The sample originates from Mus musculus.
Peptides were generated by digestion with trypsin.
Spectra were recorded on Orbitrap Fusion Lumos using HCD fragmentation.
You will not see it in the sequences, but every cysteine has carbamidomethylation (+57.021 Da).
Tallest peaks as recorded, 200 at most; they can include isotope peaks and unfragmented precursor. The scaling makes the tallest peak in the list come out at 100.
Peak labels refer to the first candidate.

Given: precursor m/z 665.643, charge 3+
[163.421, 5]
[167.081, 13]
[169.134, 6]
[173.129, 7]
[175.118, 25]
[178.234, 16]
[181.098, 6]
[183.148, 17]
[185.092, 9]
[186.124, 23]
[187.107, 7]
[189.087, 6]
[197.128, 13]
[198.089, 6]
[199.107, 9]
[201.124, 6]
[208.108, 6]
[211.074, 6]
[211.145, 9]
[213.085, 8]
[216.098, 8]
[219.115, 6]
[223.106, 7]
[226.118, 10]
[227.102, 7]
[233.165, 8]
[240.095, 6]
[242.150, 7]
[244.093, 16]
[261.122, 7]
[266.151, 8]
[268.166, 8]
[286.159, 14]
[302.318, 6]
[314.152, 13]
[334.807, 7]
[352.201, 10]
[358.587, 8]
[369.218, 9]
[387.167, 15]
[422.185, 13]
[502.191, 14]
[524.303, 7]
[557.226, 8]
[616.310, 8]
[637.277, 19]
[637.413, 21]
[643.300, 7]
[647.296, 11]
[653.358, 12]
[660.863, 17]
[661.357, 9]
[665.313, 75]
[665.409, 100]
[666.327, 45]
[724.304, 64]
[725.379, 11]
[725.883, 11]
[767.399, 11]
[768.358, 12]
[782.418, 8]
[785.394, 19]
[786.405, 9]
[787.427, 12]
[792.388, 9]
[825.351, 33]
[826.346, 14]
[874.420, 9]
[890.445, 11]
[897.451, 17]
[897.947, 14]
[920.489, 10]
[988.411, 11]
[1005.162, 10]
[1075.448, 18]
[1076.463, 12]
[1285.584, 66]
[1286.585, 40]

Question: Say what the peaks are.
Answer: 1285.58 y11; 724.30 y6; 1286.59 y11 13C; 825.35 y7; 175.12 y1; 637.28 y5; 1075.45 y9; 314.15 b3-H3PO4; 422.19 y3; 988.41 y8; 792.39 y14++; 643.30 y11++

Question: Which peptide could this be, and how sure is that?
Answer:
- MS[+79.9663]LLGKPLSYTSSQSCR	almost certain

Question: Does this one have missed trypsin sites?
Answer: None present.

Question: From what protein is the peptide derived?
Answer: Potassium voltage-gated channel subfamily KQT member 5 (Kcnq5, Q9JK45), residues 88 to 104.

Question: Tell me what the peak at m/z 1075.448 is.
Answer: The ion y9 accounts for m/z 1075.448: the last 9 residues (SYTSSQSCR), charge 1+.

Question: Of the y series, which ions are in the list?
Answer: y1, y3, y5, y6, y7, y8, y9, y11 and y14.